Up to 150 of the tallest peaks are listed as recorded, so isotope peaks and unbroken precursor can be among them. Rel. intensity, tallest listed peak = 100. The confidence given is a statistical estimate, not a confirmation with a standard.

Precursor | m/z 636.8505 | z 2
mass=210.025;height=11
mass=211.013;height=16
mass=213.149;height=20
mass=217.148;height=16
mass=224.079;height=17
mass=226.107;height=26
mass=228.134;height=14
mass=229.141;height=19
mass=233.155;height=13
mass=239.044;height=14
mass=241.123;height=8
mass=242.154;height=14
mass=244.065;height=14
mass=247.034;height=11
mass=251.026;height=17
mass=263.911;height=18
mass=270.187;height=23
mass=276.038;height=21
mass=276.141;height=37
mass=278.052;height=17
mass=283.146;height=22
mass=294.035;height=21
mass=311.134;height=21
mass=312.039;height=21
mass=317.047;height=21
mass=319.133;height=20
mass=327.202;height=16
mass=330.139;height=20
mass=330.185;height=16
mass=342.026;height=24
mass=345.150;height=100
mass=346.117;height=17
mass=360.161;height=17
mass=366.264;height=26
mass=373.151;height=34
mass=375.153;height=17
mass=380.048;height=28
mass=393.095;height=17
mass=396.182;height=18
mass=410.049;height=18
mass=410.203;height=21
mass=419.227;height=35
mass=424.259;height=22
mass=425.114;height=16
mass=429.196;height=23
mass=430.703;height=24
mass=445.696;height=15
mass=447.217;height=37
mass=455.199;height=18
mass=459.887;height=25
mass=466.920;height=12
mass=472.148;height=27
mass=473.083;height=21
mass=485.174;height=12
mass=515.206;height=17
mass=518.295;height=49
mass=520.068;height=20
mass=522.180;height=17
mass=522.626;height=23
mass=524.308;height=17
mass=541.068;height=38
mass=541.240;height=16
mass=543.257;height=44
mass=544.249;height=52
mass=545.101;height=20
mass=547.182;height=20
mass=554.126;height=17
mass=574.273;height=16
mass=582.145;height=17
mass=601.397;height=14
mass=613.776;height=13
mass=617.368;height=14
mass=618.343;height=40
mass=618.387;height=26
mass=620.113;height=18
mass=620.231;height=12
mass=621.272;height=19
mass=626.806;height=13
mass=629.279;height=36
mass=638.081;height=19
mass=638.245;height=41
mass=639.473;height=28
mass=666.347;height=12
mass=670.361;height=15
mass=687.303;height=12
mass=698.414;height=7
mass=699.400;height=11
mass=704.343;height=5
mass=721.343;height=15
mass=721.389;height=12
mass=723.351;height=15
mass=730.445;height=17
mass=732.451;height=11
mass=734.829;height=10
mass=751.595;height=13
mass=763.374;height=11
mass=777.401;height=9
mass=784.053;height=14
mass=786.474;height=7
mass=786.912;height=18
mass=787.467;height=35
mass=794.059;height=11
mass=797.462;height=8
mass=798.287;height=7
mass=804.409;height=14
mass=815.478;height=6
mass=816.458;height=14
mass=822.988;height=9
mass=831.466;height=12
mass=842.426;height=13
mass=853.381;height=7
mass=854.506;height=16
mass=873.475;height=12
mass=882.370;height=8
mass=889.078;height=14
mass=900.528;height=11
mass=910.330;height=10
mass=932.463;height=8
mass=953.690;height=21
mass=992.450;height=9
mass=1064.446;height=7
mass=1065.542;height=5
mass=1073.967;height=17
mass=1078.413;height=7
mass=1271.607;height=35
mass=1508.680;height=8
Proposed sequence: [-17.0265]-QNFLGLVVSQGK - firm
Modifications: cyclisation to pyroglutamate on the N-terminus; Precursor mass error: -0.7 ppm; Bond coverage: 7 of 11; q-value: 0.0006; Source protein: Small ribosomal subunit protein uS17m (MRPS17, Q03246); Measured neutral mass: 1271.686 Da; Stretches of unproven order: Q1-N2, S9-K12
Peak annotations:
y4: 419.227
y5: 518.295
y6: 617.368
y7: 730.445
y8: 787.467
y10++: 524.308
b3: 373.151
b5: 543.257
a3: 345.150

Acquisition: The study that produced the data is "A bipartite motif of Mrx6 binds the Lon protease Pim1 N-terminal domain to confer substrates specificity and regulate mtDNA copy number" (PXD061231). The sample originates from Saccharomyces cerevisiae. Protease used: trypsin. What were the spectra measured on? impact II. Processing: isotope clusters collapsed and converted to charge 1; other peaks left as measured.